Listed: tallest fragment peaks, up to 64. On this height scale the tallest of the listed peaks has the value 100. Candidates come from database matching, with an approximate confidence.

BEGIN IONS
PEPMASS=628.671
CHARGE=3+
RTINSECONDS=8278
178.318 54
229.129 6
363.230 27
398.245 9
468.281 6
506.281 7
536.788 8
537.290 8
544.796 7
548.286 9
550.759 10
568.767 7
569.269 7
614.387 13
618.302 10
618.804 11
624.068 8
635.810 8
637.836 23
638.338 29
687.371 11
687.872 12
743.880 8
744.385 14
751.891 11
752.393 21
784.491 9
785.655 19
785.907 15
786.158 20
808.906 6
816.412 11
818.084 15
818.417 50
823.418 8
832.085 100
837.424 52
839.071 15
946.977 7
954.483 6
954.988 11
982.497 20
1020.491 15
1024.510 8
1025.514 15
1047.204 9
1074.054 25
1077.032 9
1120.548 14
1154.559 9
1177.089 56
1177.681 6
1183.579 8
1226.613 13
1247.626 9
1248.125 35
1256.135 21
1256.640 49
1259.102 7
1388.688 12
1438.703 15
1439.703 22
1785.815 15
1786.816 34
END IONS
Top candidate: AVGMELC[Carbamidomethyl]PELGITIPVGK (less likely, 30%) or AVGMELC[Carbamidomethyl]PELGLTIPVGK (less likely, 30%)
Matched peaks for the first candidate: 614.387 = y6+ | 784.491 = y8+ | 1388.688 = c13+

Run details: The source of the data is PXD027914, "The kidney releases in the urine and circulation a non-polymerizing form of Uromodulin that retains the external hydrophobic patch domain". Conditions of this sample: organism: Homo sapiens; method: Orbitrap Fusion Lumos, trypsin digest, EThcD. Cleaved with trypsin. Fragmentation was done with EThcD.